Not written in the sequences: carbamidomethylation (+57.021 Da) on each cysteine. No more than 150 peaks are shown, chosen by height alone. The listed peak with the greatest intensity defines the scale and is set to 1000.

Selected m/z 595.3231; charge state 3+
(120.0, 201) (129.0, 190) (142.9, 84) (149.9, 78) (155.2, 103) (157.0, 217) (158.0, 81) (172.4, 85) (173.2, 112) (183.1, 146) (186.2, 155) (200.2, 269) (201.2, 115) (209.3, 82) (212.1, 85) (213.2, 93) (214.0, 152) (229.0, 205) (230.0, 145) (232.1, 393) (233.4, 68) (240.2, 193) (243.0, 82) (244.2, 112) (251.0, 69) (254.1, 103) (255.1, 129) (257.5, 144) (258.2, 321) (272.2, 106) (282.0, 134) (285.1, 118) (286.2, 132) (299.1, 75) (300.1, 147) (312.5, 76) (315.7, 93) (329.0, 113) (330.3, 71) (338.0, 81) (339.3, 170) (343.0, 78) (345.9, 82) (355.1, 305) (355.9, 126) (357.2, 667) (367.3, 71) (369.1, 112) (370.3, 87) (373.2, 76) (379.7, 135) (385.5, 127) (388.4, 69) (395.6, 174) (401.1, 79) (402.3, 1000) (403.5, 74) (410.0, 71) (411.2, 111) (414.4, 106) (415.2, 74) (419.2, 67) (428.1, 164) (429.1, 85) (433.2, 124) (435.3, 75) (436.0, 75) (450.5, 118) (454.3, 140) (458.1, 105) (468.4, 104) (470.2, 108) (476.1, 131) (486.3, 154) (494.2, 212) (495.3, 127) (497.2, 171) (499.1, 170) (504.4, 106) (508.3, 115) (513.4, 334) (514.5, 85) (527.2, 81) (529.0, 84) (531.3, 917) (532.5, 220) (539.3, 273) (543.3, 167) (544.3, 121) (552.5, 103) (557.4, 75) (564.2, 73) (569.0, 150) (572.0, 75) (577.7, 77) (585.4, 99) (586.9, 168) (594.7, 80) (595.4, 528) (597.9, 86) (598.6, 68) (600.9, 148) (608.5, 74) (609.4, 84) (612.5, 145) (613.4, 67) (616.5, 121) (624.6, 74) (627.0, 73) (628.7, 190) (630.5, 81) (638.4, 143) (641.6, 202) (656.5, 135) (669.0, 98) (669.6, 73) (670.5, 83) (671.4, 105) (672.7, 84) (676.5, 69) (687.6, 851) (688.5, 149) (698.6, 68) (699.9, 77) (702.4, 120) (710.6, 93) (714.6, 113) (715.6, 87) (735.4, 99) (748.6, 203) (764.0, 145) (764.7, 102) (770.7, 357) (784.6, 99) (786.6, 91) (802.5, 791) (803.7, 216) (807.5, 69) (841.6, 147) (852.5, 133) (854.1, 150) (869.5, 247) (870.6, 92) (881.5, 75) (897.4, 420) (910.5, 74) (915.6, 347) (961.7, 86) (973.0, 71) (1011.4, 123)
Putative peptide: SGLVEAVNVLDGVEGIGR
Estimated confidence: 0.99
Molecular formula: C76H130N22O27
Intensity explained: 31%
Bonds covered: 10 of 17
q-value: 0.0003
Order taken from the database: S1-L3, V7-V9, G12-V13, G15-I16, G17-R18
Peak annotations:
402.3: y(4)
531.3: y(5)
687.6: y(7)
802.5: y(8)
357.2: b(4)
232.1: y(2)
915.6: y(9)
258.2: b(3)
869.5: b(9)
532.5: y(5) 13C
240.2: b(3)-H2O
339.3: b(4)-H2O
486.3: b(5)
688.5: y(7) 13C
764.0: y(15)(2+)
638.4: b(7)-H2O
714.6: y(14)(2+)
870.6: b(9) 13C
557.4: b(6)
435.3: b(9)(2+)

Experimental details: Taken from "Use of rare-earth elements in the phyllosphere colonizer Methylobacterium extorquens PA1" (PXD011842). Biological source: Methylorubrum extorquens PA1. Sample conditions: strain: PA1; material: bacterial cells. Digest: trypsin. Instrument: Orbitrap Fusion; fragmentation: HCD. Fragment m/z values are accurate only to about 0.5.